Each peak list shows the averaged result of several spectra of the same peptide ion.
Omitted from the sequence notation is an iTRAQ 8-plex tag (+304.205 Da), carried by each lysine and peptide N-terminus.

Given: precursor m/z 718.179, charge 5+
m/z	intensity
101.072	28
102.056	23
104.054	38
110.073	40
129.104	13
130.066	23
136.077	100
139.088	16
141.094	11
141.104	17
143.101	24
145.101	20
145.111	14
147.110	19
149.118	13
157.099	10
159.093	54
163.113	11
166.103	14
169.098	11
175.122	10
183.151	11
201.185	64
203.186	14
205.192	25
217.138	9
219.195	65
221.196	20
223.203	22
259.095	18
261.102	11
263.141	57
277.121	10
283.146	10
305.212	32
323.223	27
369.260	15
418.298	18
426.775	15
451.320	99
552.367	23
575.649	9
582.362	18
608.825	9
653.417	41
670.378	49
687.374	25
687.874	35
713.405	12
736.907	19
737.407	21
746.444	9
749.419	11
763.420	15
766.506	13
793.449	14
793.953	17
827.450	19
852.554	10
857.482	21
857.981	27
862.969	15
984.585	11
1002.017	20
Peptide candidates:
  KN[Deamidated]SQTGNWQAYDMIAEGVSMITTK (confidence 90%)
  KNSQTGN[Deamidated]WQAYDMIAEGVSMITTK (confidence 5%)
The fragments leave the site open.
Mods: deamidation on N2; Elemental formula: C135[13C]21H252N39[15N]3O49S2; Theoretical neutral mass: 3585.8575 Da; Cleavages seen: 12 of 23; Protein match: Intermembrane phospholipid transport system binding protein MlaC (mlaC, P0ADV7); Location: 154-177
Peaks accounted for under the best match:
101.072	28	immonium Q
102.056	23	immonium E
104.054	38	immonium M
110.073	40	none
129.104	13	none
130.066	23	none
136.077	100	immonium Y
139.088	16	none
141.094	11	none
141.104	17	none
143.101	24	none
145.101	20	none
145.111	14	none
147.110	19	none
149.118	13	none
157.099	10	none
159.093	54	immonium W
163.113	11	none
166.103	14	none
169.098	11	none
175.122	10	none
183.151	11	none
201.185	64	none
203.186	14	none
205.192	25	none
217.138	9	none
219.195	65	none
221.196	20	none
223.203	22	none
259.095	18	none
261.102	11	none
263.141	57	none
277.121	10	none
283.146	10	none
305.212	32	whole tag
323.223	27	none
369.260	15	b1^2
418.298	18	none
426.775	15	b2^2
451.320	99	y1
552.367	23	y2
575.649	9	none
582.362	18	none
608.825	9	none
653.417	41	y3
670.378	49	b7^2
687.374	25	none
687.874	35	none
713.405	12	none
736.907	19	none
737.407	21	none
746.444	9	none
749.419	11	none
763.420	15	b8^2
766.506	13	y4
793.449	14	none
793.953	17	none
827.450	19	b9^2
852.554	10	b2
857.482	21	none
857.981	27	none
862.969	15	b10^2
984.585	11	y6
1002.017	20	b12^2

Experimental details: Sampled organism(s): Escherichia coli. Note that fragmentation was by HCD.